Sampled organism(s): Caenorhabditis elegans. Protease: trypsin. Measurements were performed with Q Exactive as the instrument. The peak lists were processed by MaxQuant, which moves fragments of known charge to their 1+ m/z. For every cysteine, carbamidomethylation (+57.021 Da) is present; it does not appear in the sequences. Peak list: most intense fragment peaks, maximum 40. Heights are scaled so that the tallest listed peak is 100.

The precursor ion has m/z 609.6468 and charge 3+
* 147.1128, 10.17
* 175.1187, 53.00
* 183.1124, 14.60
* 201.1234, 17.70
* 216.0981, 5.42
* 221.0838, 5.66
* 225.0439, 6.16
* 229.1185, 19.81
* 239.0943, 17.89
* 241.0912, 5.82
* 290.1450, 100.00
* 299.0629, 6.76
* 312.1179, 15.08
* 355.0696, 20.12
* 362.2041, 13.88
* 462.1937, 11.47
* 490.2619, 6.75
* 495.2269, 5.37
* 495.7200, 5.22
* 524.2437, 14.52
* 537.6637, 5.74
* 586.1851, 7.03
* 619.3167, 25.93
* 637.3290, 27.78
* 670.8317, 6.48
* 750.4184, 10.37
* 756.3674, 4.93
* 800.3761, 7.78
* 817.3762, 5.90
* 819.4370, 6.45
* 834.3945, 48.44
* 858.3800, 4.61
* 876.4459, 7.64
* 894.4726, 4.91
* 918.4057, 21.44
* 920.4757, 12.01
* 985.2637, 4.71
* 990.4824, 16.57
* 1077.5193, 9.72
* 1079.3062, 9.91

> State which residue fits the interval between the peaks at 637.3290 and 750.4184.
gap=113.0894; residue=leucine or isoleucine (L/I); residue mass=113.0841

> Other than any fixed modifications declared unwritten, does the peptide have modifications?
No modifications to list.

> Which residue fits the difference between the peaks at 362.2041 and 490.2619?
The gap equals 128.0578 and corresponds to glutamine (Q), which has a residue mass of 128.0586.

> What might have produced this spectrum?
HAVESLLSGVSQEQSQK - firm, 99%

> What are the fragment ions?
834.39 y7, 637.33 b6, 990.48 y9, 524.24 b5, 362.20 y3, 750.42 b7, 147.11 y1, 1077.52 y10, 876.45 b9-H2O, 490.26 y4, 819.44 b8-H2O, 817.38 y7-NH3, 894.47 b9

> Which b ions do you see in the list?
b5, b6, b7 and b9.

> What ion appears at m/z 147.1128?
It is y1 at m/z 147.1128: the last residue (K), charge 1+.

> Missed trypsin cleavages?
Zero.

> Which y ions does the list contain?
y1, y3, y4, y7, y9 and y10.